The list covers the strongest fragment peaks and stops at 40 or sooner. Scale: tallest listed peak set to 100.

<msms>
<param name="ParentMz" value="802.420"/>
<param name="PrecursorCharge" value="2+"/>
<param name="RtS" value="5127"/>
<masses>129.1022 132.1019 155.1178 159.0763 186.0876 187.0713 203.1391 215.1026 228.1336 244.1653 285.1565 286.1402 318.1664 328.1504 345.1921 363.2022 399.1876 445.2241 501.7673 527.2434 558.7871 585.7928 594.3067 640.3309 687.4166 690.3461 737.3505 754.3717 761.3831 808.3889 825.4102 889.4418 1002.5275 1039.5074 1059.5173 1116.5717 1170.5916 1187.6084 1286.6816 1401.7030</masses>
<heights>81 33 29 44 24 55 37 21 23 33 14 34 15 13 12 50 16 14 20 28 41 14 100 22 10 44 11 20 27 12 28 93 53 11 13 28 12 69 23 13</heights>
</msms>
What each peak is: 132.1019 -> y1+ +L | 203.1391 -> y2+ +A | 318.1664 -> y3+ +D | 363.2022 -> b3+ +KYA | 690.3461 -> b6+ +PTE | 761.3831 -> b7+ +A | 889.4418 -> b8+ +Q | 445.2241 -> b8++ | 1002.5275 -> b9+ +L | 501.7673 -> b9++ | 1116.5717 -> b10+ +N | 558.7871 -> b10++ | 1187.6084 -> b11+ +A | 594.3067 -> b11++ | 1286.6816 -> b12+ +V | 1401.7030 -> b13+ +D | 345.1921 -> b3-H2O+ | 585.7928 -> b11-NH3++ | 159.0763 -> DA-CO internal | 186.0876 -> NA internal | 187.0713 -> DA internal | 215.1026 -> VD internal | 228.1336 -> LN internal | 285.1565 -> NAV internal | 286.1402 -> AVD internal | 328.1504 -> PTE internal | 399.1876 -> APTE internal | 527.2434 -> PTEAQ internal | 640.3309 -> PTEAQL internal
Possible identities:
1. KYAPTEAQLNAVDAL, very high
Mods: none; Elemental formula: C71H114N18O24; Theoretical neutral mass: 1602.8253 Da; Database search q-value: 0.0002; Taxon: Homo sapiens; Neutral mass: 1602.825 Da; Order not shown by the fragments: K1-A3, P4-E6

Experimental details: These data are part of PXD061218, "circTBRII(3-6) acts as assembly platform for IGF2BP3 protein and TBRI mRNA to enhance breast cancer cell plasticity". Biological source: Homo sapiens. Sample details: strain: MDA-MB-231; material: cell lysate; extract: RNA pull-down with biotinylated antisense probe, on-bead tryptic digest. Proteins were proteolysed with trypsin. Fragmentation was carried out by HCD, with Orbitrap Exploris 480 as the instrument.